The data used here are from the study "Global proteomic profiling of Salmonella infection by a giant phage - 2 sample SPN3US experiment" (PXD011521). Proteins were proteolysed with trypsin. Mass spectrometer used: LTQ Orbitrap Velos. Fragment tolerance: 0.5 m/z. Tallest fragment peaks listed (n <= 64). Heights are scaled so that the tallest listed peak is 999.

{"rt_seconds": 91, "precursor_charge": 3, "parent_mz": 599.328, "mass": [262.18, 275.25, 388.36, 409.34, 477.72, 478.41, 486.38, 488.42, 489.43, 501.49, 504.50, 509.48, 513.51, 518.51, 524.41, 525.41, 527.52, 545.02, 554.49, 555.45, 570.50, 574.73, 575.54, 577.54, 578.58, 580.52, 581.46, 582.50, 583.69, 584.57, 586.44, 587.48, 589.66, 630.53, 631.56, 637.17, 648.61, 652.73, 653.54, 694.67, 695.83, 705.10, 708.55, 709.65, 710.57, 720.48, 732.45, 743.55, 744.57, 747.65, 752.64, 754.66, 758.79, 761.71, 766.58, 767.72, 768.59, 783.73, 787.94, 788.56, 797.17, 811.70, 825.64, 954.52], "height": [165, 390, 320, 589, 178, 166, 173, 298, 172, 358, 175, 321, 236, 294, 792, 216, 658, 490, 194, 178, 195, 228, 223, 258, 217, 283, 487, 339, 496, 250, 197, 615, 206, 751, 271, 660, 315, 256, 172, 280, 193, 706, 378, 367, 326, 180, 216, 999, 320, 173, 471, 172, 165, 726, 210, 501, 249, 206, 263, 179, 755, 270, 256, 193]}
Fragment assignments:
275.25 → y_3 +AGK
388.36 → y_4 +L
501.49 → y_5 +L
630.53 → y_6 +E
743.55 → y_7 +L
486.38 → y_9^2 +EV
637.17 → y_12^2 +SVD
524.41 → b_5
954.52 → b_9
527.52 → b_10^2 +V
648.61 → b_12^2 +LE
705.10 → b_13^2 +L
761.71 → b_14^2 +L
797.17 → b_15^2 +A
518.51 → b_10-H2O^2
525.41 → b_5+i
631.56 → y_6+i
744.57 → y_7+i
Suggested sequence: LAHTTSVDEVLELLAGK
Estimated confidence: 0.99
PTMs: none | Calculated mass: 1794.9727 Da | Explained intensity: 41% | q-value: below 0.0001 | Order taken from the database: L1-T5, S6-D8, G16-K17